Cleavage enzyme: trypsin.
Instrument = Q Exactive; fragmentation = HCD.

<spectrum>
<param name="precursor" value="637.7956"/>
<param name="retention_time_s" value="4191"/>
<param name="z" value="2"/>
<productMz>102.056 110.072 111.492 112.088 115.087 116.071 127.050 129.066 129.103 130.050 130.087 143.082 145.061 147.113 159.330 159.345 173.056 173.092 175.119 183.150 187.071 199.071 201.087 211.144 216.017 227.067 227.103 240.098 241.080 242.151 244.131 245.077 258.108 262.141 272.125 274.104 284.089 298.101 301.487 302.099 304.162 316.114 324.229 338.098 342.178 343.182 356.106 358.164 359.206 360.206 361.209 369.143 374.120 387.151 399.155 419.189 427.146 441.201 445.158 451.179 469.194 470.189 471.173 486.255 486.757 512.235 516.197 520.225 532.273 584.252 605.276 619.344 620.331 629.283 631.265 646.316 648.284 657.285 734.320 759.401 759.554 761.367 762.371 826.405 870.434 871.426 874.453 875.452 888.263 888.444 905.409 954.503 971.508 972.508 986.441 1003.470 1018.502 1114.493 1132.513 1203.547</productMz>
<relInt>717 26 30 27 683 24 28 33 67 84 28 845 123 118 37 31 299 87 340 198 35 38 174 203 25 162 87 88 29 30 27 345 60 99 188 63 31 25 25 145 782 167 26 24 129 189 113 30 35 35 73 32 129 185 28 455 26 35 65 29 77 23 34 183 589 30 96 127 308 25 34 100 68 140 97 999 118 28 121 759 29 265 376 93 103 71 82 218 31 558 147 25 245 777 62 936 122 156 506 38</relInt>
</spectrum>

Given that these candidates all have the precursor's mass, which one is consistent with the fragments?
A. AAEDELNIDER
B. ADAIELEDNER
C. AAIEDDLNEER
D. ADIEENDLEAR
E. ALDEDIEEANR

Option A. How many b and y ions match? 15 for A, 5 for B, 5 for C, 3 for D and 4 for E.

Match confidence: 99%
Peak identities: 175.119 [y(1)] | 304.162 [y(2)] | 419.189 [y(3)] | 532.273 [y(4)] | 646.316 [y(5)] | 759.401 [y(6)] | 888.444 [y(7)] | 1003.470 [y(8)] | 1132.513 [y(9)] | 1203.547 [y(10)] | 143.082 [b(2)] | 272.125 [b(3)] | 387.151 [b(4)] | 516.197 [b(5)] | 629.283 [b(6)] | 870.434 [y(7)-18] | 986.441 [y(8)-17] | 1114.493 [y(9)-18] | 369.143 [b(4)-18] | 115.087 [a(2)] | 244.131 [a(3)] | 173.092 [internal AE-28] | 201.087 [internal AE] | 227.067 [internal ED-18] | 245.077 [internal ED] | 298.101 [internal AED-18] | 316.114 [internal AED] | 358.164 [internal DEL] | 374.120 [internal EDE] | 445.158 [internal AEDE] | 102.056 [imm(E)] | 112.088 [imm(R-17)]